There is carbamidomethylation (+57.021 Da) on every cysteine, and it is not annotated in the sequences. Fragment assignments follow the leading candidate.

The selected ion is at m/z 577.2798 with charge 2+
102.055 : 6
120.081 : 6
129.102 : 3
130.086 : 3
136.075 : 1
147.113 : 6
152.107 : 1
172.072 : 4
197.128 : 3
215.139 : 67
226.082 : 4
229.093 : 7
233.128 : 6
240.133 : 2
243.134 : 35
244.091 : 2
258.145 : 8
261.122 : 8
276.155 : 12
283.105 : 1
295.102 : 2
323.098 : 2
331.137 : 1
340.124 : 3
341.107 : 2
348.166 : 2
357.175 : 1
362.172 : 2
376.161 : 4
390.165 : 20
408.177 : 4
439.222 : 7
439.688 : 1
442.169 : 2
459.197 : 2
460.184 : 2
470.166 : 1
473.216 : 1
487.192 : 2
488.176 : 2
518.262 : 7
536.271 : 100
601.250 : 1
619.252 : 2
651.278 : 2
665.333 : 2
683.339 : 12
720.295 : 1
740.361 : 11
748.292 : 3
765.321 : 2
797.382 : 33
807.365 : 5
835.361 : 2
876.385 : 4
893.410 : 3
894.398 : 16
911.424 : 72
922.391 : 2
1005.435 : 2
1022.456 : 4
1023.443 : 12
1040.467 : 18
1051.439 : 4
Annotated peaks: imm. E 102.055, imm. F 120.081, y1-H2O+ 129.102, y1-NH3+ 130.086, imm. Y 136.075, y1+ 147.113, internal-NG 172.072, a2+ 215.139, internal-EN-H2O 226.082, internal-NGG 229.093, internal-PY-CO 233.128, b2+ 243.134, internal-EN 244.091, y2-H2O+ 258.145, internal-PY 261.122, y2+ 276.155, b3+ 357.175, y6-NH3++ 362.172, internal-NGGF 376.161, internal-PYE 390.165, y3+ 439.222, y4-H2O+ 518.262, y4+ 536.271, y5-H2O+ 665.333, y5+ 683.339, y6+ 740.361, y7+ 797.382, y8-H2O+ 893.410, y8-NH3+ 894.398, y8+ 911.424, y9-H2O+ 1022.456, y9-NH3+ 1023.443, y9+ 1040.467
Leading candidate: LENGGFPYEK (prob. 0.99)
Modified residues: none; Calculated mass: 1152.5451 Da; Explained intensity: 88%; Bonds covered: 9 of 9; Precursor neutral mass: 1152.545 Da; Residues the ladder does not order: none

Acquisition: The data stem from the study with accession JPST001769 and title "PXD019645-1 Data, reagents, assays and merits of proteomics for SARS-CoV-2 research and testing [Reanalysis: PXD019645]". Enzyme: trypsin. Data acquired on Orbitrap Fusion Lumos.